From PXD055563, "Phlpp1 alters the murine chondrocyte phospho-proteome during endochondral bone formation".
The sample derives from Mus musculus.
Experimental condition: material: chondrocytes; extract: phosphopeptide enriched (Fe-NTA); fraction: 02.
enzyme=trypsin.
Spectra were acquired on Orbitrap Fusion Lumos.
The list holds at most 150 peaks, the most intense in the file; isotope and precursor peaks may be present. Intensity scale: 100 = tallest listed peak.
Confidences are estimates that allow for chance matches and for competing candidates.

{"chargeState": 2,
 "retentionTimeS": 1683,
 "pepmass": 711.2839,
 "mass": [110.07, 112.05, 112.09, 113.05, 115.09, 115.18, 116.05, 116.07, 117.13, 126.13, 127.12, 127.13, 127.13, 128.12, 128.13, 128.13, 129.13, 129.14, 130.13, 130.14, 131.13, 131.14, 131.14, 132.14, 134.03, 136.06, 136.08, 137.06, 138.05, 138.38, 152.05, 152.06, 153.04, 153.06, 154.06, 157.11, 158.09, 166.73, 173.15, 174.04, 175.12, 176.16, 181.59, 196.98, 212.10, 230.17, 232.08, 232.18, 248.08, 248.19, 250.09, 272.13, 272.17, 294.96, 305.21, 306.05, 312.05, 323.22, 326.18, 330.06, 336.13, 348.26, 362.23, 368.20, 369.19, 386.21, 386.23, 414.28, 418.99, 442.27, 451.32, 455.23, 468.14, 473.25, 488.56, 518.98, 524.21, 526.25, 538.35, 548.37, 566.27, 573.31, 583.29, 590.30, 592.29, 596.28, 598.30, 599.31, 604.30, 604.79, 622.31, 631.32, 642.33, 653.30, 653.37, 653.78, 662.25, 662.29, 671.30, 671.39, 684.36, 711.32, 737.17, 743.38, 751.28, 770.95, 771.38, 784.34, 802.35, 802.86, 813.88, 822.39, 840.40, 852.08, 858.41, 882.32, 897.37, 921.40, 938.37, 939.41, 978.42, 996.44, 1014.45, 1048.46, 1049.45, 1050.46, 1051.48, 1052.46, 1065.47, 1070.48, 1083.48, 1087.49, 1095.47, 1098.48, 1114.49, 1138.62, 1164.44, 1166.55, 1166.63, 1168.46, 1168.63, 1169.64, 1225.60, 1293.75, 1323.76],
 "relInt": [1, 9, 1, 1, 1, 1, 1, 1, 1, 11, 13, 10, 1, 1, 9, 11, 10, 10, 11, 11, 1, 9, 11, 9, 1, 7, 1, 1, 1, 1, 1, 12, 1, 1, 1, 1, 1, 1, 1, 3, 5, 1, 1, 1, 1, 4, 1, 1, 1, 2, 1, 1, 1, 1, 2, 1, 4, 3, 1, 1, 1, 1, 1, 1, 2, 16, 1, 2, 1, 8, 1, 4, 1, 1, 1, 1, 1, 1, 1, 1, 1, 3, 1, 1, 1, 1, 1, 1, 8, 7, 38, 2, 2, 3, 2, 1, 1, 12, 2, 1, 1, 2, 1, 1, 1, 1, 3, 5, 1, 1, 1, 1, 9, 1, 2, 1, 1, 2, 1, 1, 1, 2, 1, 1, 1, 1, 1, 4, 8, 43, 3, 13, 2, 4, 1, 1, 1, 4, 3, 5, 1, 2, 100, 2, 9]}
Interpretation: [+304.2071]-HMS[+79.9663]ES[+79.9663]PNR
ID confidence: fairly confident
Formula: C45[13C]7H87N15[15N]2O23P2S
Calculated monoisotopic mass: 1420.5532 Da
Error: +0.0 ppm
Bonds covered: 4 of 7
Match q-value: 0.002
Observed mass: 1420.553 Da
Residues the ladder does not order: S3-S5, P6-N7
Labelled peaks: 175.12 y1, 386.21 y3, 442.27 b1, 573.31 b2, 157.11 y1-18, 158.09 y1-17, 272.13 y2-17, 368.20 y3-18, 369.19 y3-17, 455.23 y4-98, 751.28 y6-98, 882.32 y7-98, 642.33 b3-98, 771.38 b4-98, 938.37 b5-98, 414.28 a1, 662.29 p-98^2, 110.07 imm. H, 112.09 imm. R-17, 305.21 cleaved tag, 126.13 tag reporter, 127.12 tag reporter, 127.13 tag reporter, 127.13 tag reporter, 128.12 tag reporter, 128.13 tag reporter, 128.13 tag reporter, 129.13 tag reporter, 129.14 tag reporter, 130.13 tag reporter, 130.14 tag reporter, 131.13 tag reporter, 131.14 tag reporter, 131.14 tag reporter, 132.14 tag reporter